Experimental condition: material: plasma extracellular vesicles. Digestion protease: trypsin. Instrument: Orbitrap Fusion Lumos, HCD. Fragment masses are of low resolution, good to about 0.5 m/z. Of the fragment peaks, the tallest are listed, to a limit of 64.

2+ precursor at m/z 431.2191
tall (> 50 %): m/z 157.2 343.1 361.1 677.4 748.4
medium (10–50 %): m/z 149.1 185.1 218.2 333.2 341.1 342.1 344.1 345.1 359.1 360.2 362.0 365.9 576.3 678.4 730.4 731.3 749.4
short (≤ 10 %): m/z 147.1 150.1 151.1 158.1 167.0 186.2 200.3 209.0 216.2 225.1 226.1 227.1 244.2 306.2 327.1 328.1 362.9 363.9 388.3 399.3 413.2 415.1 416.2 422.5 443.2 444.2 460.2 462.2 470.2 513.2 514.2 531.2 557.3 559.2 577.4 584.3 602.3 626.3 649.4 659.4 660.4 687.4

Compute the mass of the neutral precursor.
Result 860.424 Da; calc: (m/z − 1.00728) × 2.

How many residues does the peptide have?
8 residues long.

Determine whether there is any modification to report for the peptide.
No, none to report.

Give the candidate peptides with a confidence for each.
IATNEDAK
Certainty: 0.99
Alternative assignments: none found

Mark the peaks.
147.1 [y1], 157.2 [a2], 185.1 [b2], 200.3 [y2-H2O], 218.2 [y2], 333.2 [y3], 462.2 [y4], 559.2 [y5-NH3], 576.3 [y5], 577.4 [y5 isotope], 626.3 [b6-H2O], 659.4 [y6-H2O], 677.4 [y6], 678.4 [y6 isotope], 687.4 [a7], 730.4 [y7-H2O], 748.4 [y7], 749.4 [y7 isotope]

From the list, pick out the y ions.
y1, y2, y3, y4, y5, y6 and y7.